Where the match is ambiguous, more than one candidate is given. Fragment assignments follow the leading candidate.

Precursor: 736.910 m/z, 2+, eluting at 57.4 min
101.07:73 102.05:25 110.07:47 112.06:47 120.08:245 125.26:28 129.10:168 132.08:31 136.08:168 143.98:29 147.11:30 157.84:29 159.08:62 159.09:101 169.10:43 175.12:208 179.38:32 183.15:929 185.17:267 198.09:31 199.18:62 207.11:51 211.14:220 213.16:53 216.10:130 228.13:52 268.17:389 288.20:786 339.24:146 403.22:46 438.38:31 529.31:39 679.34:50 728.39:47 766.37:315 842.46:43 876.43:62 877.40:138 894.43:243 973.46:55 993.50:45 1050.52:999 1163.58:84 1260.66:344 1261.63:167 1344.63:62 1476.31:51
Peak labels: 175.12: y1; 288.20: y2; 403.22: y3; 679.34: y5; 766.37: y6; 894.43: y7; 993.50: y8; 1050.52: y9; 1163.58: y10; 1260.66: y11; 213.16: b2; 876.43: y7-H2O; 877.40: y7-NH3; 185.17: a2; 728.39: prec-NH3++; 183.15: internal PI-CO; 198.09: internal QS-H2O; 211.14: internal PI; 216.10: internal QS; 228.13: internal VQ; 268.17: internal PIG; 101.07: Imm-Q; 102.05: Imm-E; 120.08: Imm-F
Proposed sequence: IVPIGVQSFEDLR
Chance of being right: 0.99
Alternative assignments: n/a
Modified residues: none
Calculated monoisotopic mass: 1471.8035 Da
Backbone bonds with an ion: 10 of 12
Protein match: ATPase AAA (TPE_1947, S6A4G5)
Position in protein: 6-18
Precursor neutral mass: 1471.805 Da
Stretches of unproven order: I1-V2, F9-E10

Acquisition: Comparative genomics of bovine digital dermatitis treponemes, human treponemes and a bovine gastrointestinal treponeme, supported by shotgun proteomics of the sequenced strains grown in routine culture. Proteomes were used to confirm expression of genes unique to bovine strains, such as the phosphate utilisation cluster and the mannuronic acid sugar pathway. Experimental condition: organism: Treponema pedis; material: cell pellet. Proteins were proteolysed with trypsin. Recorded on Q Exactive.